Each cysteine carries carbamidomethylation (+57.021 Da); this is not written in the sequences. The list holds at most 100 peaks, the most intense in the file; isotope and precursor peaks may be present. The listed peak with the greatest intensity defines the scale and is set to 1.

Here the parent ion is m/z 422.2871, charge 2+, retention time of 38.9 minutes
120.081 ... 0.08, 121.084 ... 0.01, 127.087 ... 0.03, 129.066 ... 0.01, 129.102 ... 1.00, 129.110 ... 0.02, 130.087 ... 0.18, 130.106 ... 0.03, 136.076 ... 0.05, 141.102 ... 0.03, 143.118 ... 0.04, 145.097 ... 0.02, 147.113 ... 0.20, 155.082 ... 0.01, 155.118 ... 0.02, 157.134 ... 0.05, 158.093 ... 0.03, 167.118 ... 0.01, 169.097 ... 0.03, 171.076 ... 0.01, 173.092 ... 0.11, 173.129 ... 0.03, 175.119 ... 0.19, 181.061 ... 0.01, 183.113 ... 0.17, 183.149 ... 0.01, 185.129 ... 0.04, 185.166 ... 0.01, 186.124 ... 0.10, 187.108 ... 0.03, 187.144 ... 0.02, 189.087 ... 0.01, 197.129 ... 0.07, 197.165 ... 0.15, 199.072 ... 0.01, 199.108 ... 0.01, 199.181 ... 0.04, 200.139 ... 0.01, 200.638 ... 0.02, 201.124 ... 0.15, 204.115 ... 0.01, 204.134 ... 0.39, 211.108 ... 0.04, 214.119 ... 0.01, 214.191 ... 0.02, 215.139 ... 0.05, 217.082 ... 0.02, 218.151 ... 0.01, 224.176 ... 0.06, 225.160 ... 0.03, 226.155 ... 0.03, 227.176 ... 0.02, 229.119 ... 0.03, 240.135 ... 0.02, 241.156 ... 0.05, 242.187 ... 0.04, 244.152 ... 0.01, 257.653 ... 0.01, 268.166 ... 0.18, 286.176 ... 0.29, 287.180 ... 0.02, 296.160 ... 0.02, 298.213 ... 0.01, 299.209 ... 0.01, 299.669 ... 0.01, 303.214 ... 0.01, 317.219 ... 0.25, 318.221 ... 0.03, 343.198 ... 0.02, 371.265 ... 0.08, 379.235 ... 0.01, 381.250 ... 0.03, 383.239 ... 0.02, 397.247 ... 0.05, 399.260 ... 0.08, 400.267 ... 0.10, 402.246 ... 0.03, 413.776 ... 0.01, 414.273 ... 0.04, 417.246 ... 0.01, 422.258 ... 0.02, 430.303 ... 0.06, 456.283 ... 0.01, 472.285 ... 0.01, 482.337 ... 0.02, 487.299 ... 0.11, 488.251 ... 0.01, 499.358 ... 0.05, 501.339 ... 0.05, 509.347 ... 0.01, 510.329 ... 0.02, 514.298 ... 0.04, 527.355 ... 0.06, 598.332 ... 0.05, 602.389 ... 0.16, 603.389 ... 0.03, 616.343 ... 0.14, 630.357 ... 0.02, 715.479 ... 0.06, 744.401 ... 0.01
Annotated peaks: y1 at 147.113 | y2 at 204.134 | y3 at 317.219 | y4 at 430.303 | y5 at 501.339 | y6 at 602.389 | y7 at 715.479 | b2 at 242.187 | b4 at 414.273 | b5 at 527.355 | y1-H2O at 129.102 | y1-NH3 at 130.087 | y2-H2O at 186.124 | y2-NH3 at 187.108 | y3-H2O at 299.209 | b2-H2O at 224.176 | b2-NH3 at 225.160 | b4-NH3 at 397.247 | b5-H2O at 509.347 | b5-NH3 at 510.329 | a2 at 214.191 | a5 at 499.358 | prec-NH3 2+ at 413.776 | int LTA-H2O at 268.166 | int LTA at 286.176 | int AII at 298.213 | int LTAI at 399.260 | y1-H2O M+1 at 130.106 | int LTA M+1 at 287.180 | y3 M+1 at 318.221 | y6 M+1 at 603.389
Ranked matches: {"KLTAIIGK": "near certain, 99%"}
Formula: C39H74N10O10; Calculated mass: 842.5589 Da; Share of listed intensity explained: 57%; Bonds covered: 7 of 7; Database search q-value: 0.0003; Protein: Protein RecA (recA, P62221); Residues: 189-196; Neutral mass: 842.560 Da

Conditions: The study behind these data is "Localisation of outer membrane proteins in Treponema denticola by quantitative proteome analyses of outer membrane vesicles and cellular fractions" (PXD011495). This one is from Treponema denticola ATCC 35405. The sample: strain: ATCC 35405. Proteolysis: trypsin. MS2 spectra: HCD, acquired on Q Exactive.